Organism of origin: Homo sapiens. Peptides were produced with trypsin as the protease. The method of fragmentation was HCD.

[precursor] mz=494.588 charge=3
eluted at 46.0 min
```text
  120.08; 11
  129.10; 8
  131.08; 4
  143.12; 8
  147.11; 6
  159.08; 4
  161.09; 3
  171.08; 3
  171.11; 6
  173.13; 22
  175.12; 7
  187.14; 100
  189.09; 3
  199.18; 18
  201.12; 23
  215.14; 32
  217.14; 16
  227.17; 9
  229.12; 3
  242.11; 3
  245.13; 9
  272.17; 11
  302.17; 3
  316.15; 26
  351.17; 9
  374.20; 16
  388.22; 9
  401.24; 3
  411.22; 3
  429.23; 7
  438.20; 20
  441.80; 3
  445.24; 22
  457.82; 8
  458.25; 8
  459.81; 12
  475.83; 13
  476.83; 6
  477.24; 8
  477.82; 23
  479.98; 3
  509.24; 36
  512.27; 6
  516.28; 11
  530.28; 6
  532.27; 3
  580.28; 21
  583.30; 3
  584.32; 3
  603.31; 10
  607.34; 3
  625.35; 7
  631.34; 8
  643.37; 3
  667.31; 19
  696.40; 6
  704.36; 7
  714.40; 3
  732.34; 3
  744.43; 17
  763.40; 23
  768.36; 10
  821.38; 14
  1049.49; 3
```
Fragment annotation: y1+ = 147.11 | y3+ = 351.17 | y4+ = 438.20 | y5+ = 509.24 | y6+ = 580.28 | y7+ = 667.31 | y8+ = 768.36 | b2+ = 215.14 | b3+ = 302.17 | b5+ = 530.28 | b6+ = 643.37 | b7+ = 714.40 | y1-H2O+ = 129.10 | y4-CH4SO+ = 374.20 | y5-CH4SO+ = 445.24 | y6-CH4SO+ = 516.28 | y7-CH4SO+ = 603.31 | y8-CH4SO+ = 704.36 | y9-H2O+ = 821.38 | y11-H2O+ = 1049.49 | b5-H2O+ = 512.27 | b6-H2O+ = 625.35 | b7-H2O+ = 696.40 | a2+ = 187.14 | internal SA-CO = 131.08 | internal SA = 159.08 | internal TS-CO = 161.09 | internal TS-H2O = 171.08 | internal LS-CO = 173.13 | internal TS = 189.09 | internal LS = 201.12 | internal LD = 229.12 | internal SLD = 316.15 | internal LSLD = 429.23
Shortlist:
1. TLSLDLATSAASGM[+15.9949]K, probability 0.99
Mods: oxidation on M14
Molecular formula: C61H108N16O24S
Calculated mass: 1480.7443 Da
Matched intensity: 65%
Species: Homo sapiens
Precursor neutral mass: 1480.742 Da
Stretches of unproven order: T1-L2, L4-D5, G13-M14